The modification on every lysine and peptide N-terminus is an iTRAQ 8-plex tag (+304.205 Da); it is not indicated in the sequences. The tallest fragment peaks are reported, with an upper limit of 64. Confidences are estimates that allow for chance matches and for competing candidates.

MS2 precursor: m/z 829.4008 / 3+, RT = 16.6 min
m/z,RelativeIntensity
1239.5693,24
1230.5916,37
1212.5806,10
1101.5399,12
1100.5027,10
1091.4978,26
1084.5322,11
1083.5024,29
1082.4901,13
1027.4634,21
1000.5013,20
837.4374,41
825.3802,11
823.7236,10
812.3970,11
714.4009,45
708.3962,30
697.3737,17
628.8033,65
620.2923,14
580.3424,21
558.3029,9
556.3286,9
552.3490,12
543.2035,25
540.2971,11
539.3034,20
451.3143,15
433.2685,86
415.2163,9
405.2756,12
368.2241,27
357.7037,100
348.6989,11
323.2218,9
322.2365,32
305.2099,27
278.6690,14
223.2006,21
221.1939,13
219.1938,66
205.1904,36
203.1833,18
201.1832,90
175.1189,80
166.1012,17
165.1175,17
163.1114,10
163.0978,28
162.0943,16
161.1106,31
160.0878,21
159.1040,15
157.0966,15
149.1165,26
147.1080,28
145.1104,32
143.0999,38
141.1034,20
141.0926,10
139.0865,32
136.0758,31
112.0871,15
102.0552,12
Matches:
1. QFQEYTEPGSGEDGTPQRR	almost certain
Modifications: only the fixed ones | Explained intensity: 53% | Bond coverage: 11 of 18 | Neutral mass: 2485.181 Da
Fragment assignments:
102.0552	Imm-E
112.0871	Imm-R-17
136.0758	Imm-Y
175.1189	y1
278.6690	y4^2+
305.2099	tag ion
348.6989	y6-18^2+
357.7037	y6^2+
405.2756	a1
415.2163	y7^2+
433.2685	b1
539.3034	y4-17
543.2035	internal PGSGED
552.3490	a2
556.3286	y4
580.3424	b2
620.2923	y12-17^2+
628.8033	y12^2+
697.3737	y6-17
708.3962	b3
714.4009	y6
812.3970	y7-17
823.7236	precursor-17^3+
825.3802	y15^2+
837.4374	b4
1000.5013	b5
1027.4634	y18^2+
1084.5322	b6-17
1101.5399	b6
1212.5806	b7-18
1230.5916	b7
1239.5693	y12-17

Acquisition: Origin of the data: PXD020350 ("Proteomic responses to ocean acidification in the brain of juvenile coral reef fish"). The sample analysed here came from Acanthochromis polyacanthus. Whole brain proteins from AllPrep flow-through, acetone precipitated, urea lysis, trypsin digestion, Sep-Pak desalting, iTRAQ 8-plex labelling of pooled samples, SCX fractionation into 15 fractions, nanoLC-MS/MS on Q Exactive HF, positive mode, top-10 HCD, three technical replicates. Recorded for this sample: material: whole brain; time: juvenile, 5 weeks old; extract: protein, tryptic peptides, SCX fractionated; mixed channels: control and elevated CO2 (short-term, long-term, inter-generational) for sensitive and tolerant parental phenotypes. The peptides result from digestion with trypsin. Run on Q Exactive HF.